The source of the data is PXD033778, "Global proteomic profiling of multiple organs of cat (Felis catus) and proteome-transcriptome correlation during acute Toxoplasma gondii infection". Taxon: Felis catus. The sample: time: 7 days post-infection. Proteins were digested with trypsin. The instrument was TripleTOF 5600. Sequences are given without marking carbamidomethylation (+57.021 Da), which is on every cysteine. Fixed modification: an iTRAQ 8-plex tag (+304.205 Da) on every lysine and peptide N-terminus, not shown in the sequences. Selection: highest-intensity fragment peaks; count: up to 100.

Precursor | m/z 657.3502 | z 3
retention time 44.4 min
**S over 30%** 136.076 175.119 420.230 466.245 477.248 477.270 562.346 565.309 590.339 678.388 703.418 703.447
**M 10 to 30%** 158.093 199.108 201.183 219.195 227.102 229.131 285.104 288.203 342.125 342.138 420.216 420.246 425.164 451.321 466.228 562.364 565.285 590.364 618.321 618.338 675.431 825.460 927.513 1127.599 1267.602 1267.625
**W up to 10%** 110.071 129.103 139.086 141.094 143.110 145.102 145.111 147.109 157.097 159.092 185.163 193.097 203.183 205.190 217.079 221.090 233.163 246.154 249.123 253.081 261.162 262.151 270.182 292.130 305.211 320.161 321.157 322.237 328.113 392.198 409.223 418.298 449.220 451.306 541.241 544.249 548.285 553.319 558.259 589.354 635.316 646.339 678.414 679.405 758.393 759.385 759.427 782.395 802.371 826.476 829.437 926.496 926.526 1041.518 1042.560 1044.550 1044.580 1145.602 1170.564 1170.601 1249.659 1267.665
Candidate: DGLLPEDTFIVGYAR
How sure: 0.99
PTMs: only the fixed ones
Elemental formula: C83[13C]7H140N21[15N]O27
Calculated monoisotopic mass: 1969.0463 Da
Error: -8.9 ppm
Share of listed intensity explained: 53%
Bond coverage: 14 of 14
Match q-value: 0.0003
Protein match: Glucose-6-phosphate 1-dehydrogenase (G6PD, A0ABI7VT67)
Location: 98-112
Organism: Felis catus
Peak assignments: y1 at 175.119; y2 at 246.154; y3 at 409.223; y4 at 466.245; y5 at 565.309; y6 at 678.388; y7 at 825.460; y8 at 926.496; y9 at 1041.518; y10 at 1170.564; y11 at 1267.625; b1 at 420.246; b2 at 477.270; b3 at 590.339; b4 at 703.418; b7 at 1044.550; b8 at 1145.602; y1-NH3 at 158.093; y2-NH3 at 229.131; y3-NH3 at 392.198; y4-NH3 at 449.220; y5-NH3 at 548.285; b8-H2O at 1127.599; a3 at 562.346; a4 at 675.431; VG-CO internal at 129.103; VG internal at 157.097; GY-CO internal at 193.097; PE-CO internal at 199.108; GY internal at 221.090; PE internal at 227.102; TF internal at 249.123; IVG internal at 270.182; GYA internal at 292.130; VGY internal at 320.161; immonium Y at 136.076; whole tag at 305.211